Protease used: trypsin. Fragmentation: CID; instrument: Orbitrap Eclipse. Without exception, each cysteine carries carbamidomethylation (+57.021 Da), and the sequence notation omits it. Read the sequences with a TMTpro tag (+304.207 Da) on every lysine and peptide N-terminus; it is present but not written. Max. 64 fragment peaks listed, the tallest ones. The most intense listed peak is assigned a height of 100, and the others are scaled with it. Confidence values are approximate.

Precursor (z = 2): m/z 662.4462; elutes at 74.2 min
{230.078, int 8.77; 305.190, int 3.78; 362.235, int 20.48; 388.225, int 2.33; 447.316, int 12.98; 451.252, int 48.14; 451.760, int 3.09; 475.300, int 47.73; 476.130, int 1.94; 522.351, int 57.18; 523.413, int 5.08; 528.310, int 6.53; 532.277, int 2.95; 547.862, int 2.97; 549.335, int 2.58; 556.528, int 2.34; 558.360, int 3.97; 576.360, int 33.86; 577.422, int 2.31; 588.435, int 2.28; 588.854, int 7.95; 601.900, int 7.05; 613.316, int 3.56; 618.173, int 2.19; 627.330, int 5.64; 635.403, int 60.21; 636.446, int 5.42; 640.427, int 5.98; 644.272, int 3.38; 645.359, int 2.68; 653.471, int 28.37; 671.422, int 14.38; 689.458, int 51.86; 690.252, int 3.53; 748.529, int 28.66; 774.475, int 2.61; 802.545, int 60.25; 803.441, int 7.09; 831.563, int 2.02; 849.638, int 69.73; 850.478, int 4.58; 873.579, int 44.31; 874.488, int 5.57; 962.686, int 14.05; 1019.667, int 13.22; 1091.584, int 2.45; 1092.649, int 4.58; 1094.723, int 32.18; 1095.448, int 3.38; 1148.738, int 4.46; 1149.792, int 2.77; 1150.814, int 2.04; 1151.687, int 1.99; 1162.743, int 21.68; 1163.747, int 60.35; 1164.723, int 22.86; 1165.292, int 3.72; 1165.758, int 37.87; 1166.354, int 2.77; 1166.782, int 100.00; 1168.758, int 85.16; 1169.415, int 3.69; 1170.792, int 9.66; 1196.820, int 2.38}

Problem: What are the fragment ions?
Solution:
522.351 y2 +AK
748.529 y4 +IL
962.686 y6 +IT
362.235 b1 +G
576.360 b3 +IT
689.458 b4 +I
802.545 b5 +L
873.579 b6 +A
831.563 y5-H2O
558.360 b3-H2O
671.422 b4-H2O
447.316 a2
653.471 prec-H2O^2

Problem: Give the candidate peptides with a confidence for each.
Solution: GITILAK
How sure: 99%
Alternatives: none found

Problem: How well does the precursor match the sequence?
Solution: Compared with the calculated m/z (662.4464), the error amounts to -0.3 ppm.

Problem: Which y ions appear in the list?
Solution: y2, y4 and y6.

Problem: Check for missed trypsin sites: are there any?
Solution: None were missed.